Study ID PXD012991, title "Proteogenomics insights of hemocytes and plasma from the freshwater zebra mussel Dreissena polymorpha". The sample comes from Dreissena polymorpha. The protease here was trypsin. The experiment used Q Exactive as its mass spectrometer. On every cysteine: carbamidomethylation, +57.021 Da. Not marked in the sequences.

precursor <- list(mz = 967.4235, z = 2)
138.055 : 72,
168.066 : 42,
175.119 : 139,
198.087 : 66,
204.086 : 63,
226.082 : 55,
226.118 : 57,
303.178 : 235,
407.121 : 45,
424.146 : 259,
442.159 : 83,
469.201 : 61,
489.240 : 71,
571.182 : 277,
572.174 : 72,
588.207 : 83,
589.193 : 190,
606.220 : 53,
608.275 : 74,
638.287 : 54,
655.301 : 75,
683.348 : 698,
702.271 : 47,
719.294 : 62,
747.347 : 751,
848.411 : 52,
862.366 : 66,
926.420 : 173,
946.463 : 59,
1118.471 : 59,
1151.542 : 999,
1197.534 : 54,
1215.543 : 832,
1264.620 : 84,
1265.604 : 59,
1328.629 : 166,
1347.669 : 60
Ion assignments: 175.119 is y1; 226.082 is b2-NH3; 226.118 is internal PQ; 303.178 is y2; 442.159 is b4-NH3; 469.201 is internal PQQD; 588.207 is b5-H2O; 589.193 is b5-NH3; 606.220 is b5; 608.275 is y10^2; 655.301 is b6-CH4SO; 683.348 is y6-CH4SO; 702.271 is b6-NH3; 747.347 is y6; 862.366 is y7; 1151.542 is y10-CH4SO; 1197.534 is y10-H2O; 1215.543 is y10; 1328.629 is y11
Interpretation: QNDTM(+15.99)LPQQDPM(+15.99)AEQR, 0.90
Modifications: oxidation on M5 and oxidation on M12 | Elemental formula: C76H124N24O31S2 | Calculated monoisotopic mass: 1932.8306 Da | Share of listed intensity explained: 74% | Source protein: PLAT domain-containing protein (DPMN_159607, A0A9D4EJC6) | Protein's organism: Dreissena polymorpha | Order not fixed by the main ion series: Q1-M5, P7-Q9, P11-E14